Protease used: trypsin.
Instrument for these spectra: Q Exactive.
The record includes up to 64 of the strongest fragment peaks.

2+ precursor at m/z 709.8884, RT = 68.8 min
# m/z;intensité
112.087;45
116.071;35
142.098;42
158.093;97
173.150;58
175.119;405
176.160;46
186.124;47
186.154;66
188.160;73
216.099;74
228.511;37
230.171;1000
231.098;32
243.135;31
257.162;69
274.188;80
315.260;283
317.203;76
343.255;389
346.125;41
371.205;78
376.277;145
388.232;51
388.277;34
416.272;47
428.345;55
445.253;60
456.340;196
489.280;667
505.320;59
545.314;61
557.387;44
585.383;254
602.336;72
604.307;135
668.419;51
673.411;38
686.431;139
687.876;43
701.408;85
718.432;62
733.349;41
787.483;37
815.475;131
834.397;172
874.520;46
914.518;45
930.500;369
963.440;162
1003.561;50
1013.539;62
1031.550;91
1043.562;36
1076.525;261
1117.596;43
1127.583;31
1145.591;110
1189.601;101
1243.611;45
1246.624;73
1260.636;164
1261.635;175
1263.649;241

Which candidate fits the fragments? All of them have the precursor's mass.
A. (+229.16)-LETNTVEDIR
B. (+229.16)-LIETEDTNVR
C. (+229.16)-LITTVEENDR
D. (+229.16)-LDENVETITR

B, i.e. (+229.16)-LIETEDTNVR.

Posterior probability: 99%
Marked peaks:
* 175.12 = y1
* 274.19 = y2
* 388.23 = y3
* 489.28 = y4
* 604.31 = y5
* 733.35 = y6
* 834.40 = y7
* 963.44 = y8
* 1076.53 = y9
* 343.26 = b1
* 456.34 = b2
* 585.38 = b3
* 686.43 = b4
* 815.48 = b5
* 930.50 = b6
* 1031.55 = b7
* 1145.59 = b8
* 158.09 = y1-NH3
* 257.16 = y2-NH3
* 371.21 = y3-NH3
* 668.42 = b4-H2O
* 1013.54 = b7-H2O
* 1127.58 = b8-H2O
* 315.26 = a1
* 428.35 = a2
* 557.39 = a3
* 787.48 = a5
* 1117.60 = a8
* 216.10 = TN internal
* 231.10 = ET internal
* 243.14 = IE internal
* 346.13 = TED internal
* 112.09 = imm R-NH3
* 230.17 = whole tag